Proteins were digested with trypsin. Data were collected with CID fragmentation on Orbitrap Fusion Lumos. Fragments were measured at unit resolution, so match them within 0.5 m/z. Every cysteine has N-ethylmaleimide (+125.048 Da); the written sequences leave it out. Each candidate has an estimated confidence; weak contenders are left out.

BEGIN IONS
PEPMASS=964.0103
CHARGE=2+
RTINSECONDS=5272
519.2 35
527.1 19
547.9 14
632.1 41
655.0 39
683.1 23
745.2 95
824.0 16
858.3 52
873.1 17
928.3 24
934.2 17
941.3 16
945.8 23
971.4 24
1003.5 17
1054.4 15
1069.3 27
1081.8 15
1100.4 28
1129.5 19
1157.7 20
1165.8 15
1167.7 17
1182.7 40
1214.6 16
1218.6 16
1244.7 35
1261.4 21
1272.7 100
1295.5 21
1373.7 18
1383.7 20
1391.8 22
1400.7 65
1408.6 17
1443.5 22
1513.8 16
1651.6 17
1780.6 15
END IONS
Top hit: AAAEALQDGEIILLENTR
Confidence in the match: 99%
Modifications: none
Precursor error: +0.1 ppm
Explained intensity: 62%
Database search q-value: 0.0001
Neutral mass: 1926.006 Da
Order not fixed by the main ion series: A1-A5, E15-N16, T17-R18
Peak identities:
519.2 y4
527.1 b6
632.1 y5
655.0 b7
745.2 y6
858.3 y7
928.3 y17^2+ or a10
971.4 y8
1069.3 b11
1100.4 y9
1157.7 y10
1182.7 b12
1272.7 y11
1295.5 b13
1400.7 y12
1408.6 b14
1513.8 y13
1651.6 b16